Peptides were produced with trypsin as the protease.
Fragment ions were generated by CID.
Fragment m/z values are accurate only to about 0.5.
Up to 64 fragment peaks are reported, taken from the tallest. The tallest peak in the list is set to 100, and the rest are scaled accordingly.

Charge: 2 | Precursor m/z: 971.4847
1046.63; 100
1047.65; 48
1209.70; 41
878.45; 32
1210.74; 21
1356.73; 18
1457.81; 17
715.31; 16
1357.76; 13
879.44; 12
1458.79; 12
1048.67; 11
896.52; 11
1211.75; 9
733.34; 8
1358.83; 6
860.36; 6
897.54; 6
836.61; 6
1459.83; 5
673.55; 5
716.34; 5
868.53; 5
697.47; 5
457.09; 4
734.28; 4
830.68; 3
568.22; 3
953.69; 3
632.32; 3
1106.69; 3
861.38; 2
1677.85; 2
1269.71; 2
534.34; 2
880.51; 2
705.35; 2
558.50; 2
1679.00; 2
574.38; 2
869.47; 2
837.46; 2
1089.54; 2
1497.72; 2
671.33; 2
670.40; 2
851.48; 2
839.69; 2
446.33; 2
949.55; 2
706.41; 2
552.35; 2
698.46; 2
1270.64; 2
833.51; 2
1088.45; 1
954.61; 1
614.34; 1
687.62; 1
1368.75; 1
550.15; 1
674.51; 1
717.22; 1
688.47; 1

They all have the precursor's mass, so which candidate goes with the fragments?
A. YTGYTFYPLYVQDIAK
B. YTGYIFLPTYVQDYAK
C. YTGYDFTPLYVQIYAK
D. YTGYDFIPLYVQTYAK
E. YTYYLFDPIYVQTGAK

A: YTGYTFYPLYVQDIAK. How many b and y ions match? 16 for A, 3 for B, 3 for C, 4 for D and 4 for E.

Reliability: 0.99
Assignments: 446.33 y4; 568.22 b5-H2O; 574.38 y5; 673.55 y6; 674.51 y6 isotope; 705.35 a6; 715.31 b6-H2O; 733.34 b6; 734.28 b6 isotope; 836.61 y7; 837.46 y7 isotope; 868.53 a7; 878.45 b7-H2O; 879.44 b7-H2O isotope; 896.52 b7; 897.54 b7 isotope; 1046.63 y9; 1047.65 y9 isotope; 1106.69 b9; 1209.70 y10; 1210.74 y10 isotope; 1269.71 b10; 1270.64 b10 isotope; 1356.73 y11; 1357.76 y11 isotope; 1457.81 y12; 1458.79 y12 isotope; 1677.85 y14; 1679.00 y14 isotope